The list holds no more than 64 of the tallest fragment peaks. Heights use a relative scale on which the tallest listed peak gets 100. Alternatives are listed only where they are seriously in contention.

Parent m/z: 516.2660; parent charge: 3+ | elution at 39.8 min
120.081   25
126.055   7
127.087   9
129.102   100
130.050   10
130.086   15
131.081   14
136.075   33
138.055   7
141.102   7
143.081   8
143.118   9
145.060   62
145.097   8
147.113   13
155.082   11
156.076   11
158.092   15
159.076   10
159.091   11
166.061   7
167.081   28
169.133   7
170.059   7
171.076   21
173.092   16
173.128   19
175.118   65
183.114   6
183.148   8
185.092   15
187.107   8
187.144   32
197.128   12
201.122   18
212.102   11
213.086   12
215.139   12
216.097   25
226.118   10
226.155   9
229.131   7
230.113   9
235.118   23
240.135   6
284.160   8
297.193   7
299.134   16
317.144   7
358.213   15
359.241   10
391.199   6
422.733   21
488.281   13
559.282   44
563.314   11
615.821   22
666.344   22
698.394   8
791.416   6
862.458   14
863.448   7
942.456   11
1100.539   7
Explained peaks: 175.118 -> y1, 359.241 -> y3, 488.281 -> y4, 358.213 -> y6++, 422.733 -> y7++, 559.282 -> y10++, 615.821 -> y11++, 666.344 -> y12++, 145.060 -> b2, 216.097 -> b3, 317.144 -> b4, 158.092 -> y1-NH3, 229.131 -> y2-NH3, 698.394 -> y6-NH3, 942.456 -> y8-NH3, 1100.539 -> y10-NH3, 299.134 -> b4-H2O, 212.102 -> internal-GAT-H2O, 230.113 -> internal-GAT
Putative peptide: SGATLSADEAREIAR (confidence 99%)
Mods: none
Molecular formula: C62H107N21O25
Precursor error: +1.0 ppm
Explained intensity: 38%
Backbone bonds with an ion: 9 of 14
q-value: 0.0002
Residues the ladder does not order: S1-G2, S6-D8, A10-R11, I13-A14

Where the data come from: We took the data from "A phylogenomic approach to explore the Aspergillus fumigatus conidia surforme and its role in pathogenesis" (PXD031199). Sample conditions: material: conidial surface peptides (trypsin shaving); medium: potato dextrose agar. Proteins were subjected to digestion with trypsin. These spectra were measured on Q Exactive HF.